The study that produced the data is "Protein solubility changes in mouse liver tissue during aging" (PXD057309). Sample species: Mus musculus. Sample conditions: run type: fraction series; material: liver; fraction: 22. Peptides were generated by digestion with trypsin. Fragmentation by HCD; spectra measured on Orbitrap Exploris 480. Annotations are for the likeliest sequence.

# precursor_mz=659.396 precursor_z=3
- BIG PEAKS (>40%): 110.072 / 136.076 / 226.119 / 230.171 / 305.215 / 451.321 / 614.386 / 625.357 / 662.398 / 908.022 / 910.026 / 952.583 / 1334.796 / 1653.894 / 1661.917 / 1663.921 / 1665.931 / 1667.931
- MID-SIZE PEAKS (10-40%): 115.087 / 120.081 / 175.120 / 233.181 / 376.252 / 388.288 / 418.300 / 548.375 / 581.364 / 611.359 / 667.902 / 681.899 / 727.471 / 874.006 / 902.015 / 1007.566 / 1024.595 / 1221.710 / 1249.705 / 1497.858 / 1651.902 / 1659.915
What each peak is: [(451.321, "y1 +K(+304.21)"), (614.386, "y2 +Y"), (727.471, "y3 +I"), (952.583, "y5 +PQ"), (376.252, "b1 +(+304.21)-A"), (1024.595, "b6"), (1249.705, "b8 +PQ"), (625.357, "b8++"), (681.899, "b9++ +I"), (662.398, "b3-NH3"), (1007.566, "b6-NH3"), (1221.710, "a8"), (120.081, "imm(F)"), (136.076, "imm(Y)"), (305.215, "cleaved tag")]
Potential peptides:
1. (+304.21)-AFRPFTPQIYK(+304.21): 0.99
Modified residues: a TMTpro tag on the N-terminus and a TMTpro tag on K11 | Calculated mass: 1975.1540 Da | Share of listed intensity explained: 38% | Bond coverage: 5 of 10 | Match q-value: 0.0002 | Protein: Lipopolysaccharide-binding protein (Lbp, Q61805) | Taxon: Mus musculus | Neutral mass: 1975.166 Da | Order not fixed by the main ion series: F2-T6, P7-Q8